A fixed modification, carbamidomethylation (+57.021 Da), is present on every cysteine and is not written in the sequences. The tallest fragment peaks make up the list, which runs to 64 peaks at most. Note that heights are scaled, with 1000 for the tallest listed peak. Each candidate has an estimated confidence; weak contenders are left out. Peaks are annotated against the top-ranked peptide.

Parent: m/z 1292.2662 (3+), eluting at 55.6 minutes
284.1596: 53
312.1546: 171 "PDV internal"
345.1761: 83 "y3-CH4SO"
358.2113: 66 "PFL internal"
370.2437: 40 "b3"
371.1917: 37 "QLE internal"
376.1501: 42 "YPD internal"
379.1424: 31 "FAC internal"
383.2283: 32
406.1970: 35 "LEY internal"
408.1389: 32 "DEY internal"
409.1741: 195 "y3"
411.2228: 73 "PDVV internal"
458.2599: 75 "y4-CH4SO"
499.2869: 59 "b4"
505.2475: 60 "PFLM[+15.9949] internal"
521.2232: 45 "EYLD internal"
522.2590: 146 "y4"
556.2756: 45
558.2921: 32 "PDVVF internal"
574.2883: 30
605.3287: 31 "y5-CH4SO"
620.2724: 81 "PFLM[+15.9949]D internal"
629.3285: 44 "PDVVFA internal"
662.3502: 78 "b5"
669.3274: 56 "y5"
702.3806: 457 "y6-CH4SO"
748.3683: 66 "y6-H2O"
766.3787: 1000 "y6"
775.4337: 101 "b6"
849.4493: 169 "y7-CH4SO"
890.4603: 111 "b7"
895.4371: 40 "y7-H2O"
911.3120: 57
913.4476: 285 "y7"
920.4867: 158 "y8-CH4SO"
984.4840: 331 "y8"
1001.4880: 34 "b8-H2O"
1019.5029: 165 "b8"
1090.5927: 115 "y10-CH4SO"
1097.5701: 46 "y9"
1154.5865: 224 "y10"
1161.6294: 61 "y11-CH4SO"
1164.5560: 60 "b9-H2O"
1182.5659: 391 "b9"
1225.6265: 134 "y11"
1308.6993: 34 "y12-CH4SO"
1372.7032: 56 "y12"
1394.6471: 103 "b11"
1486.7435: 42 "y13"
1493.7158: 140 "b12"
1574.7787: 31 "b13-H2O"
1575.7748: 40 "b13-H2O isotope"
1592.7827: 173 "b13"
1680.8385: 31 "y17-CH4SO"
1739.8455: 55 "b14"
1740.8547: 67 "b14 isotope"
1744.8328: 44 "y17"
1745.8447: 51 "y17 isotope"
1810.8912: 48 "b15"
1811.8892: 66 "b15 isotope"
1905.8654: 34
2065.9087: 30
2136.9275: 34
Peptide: KQLEYLDEYPDVVFACCGGGSNFAGIAFPFLM[+15.9949]DK
Estimated probability: 99%
Competing matches: none close
Molecular formula: C176H256N40O53S3
Matched intensity: 95%
Bonds covered: 24 of 33
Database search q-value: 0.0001
Protein match: Tryptophan synthase beta chain (trpB, A3DER4)
Position in protein: 250-283
Order not fixed by the main ion series: K1-L3, P10-D11, G18-S21, M32-K34

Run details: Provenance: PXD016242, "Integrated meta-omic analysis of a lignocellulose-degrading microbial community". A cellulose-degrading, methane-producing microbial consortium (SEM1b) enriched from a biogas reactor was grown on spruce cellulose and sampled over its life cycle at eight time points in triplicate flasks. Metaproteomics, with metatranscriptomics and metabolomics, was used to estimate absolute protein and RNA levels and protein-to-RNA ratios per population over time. Conditions of this sample: organism: SEM1b microbial consortium (Ruminiclostridium thermocellum, Coprothermobacter proteolyticus, Methanothermobacter thermautotrophicus and others); material: cells from culture; medium: spruce cellulose medium; time: 18 h. Digestion: trypsin. Fragment spectra were generated by HCD and measured on Q Exactive.